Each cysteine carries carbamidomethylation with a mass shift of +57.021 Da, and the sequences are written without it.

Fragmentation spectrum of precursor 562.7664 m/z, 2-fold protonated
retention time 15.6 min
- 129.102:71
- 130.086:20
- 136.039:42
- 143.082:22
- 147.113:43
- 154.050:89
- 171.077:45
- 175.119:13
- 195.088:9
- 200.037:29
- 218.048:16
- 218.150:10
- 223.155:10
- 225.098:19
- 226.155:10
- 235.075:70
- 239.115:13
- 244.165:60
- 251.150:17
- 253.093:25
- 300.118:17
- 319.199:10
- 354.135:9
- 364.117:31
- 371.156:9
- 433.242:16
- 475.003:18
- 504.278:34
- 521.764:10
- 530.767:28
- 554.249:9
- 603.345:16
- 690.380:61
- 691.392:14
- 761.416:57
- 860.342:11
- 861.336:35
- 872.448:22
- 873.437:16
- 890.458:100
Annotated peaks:
y1+ +K: 147.113
y2+ +A: 218.150
y3+ +T: 319.199
y4+ +N: 433.242
y5+ +A: 504.278
y6+ +V: 603.345
y7+ +S: 690.380
y8+ +A: 761.416
y9+ +E: 890.458
b2+ +SM(ox): 235.075
b3+ +E: 364.117
y1-H2O+: 129.102
y1-NH3+: 130.086
y9-H2O+: 872.448
y9-NH3+: 873.437
b2-CH4SO+: 171.077
b3-CH4SO+: 300.118
b4-CH4SO+: 371.156
parent-CH4SO++: 530.767
parent-NH3++: 554.249
Possible sequences:
* SM(ox)EASVANTAK - secure
PTMs: oxidation on M2
Formula: C44H77N13O19S
Theoretical neutral mass: 1123.5179 Da
Precursor error: +0.3 ppm
Explained intensity: 59%
Backbone bonds with an ion: 9 of 10
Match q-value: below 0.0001
From protein: Apolipoprotein Ba (apoba, A0A8C4DSJ0)
Position in protein: 3360-3370

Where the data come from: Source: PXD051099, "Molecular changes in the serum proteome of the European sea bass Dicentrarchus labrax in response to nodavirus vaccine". Source species: Dicentrarchus labrax. Sample conditions: material: blood serum. The enzyme used for digestion was trypsin. The data come from Orbitrap Exploris 480.